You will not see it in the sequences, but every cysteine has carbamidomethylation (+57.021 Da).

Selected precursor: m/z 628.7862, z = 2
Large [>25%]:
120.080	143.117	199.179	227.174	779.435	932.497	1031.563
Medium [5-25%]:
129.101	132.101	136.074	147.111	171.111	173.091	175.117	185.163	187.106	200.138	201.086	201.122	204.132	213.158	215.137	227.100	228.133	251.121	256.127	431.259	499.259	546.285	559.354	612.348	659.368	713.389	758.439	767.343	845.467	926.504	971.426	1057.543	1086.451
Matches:
#1 GLDGFENWYR [likely]
Neutral mass: 1255.558 Da
Fragment ions: y1 at 175.12 | y5 at 767.34 | y7 at 971.43 | y8 at 1086.45 | b2 at 171.11 | a2 at 143.12 | imm(F) at 120.08 | imm(Y) at 136.07

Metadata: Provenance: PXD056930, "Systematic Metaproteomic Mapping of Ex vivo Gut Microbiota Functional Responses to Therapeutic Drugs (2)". The sample: organism: human gut metagenome; material: feces (ex vivo cultured gut microbiota). Peptides were generated by digestion with trypsin. The fragmentation method was HCD, and the measurements were made on Orbitrap Exploris 480.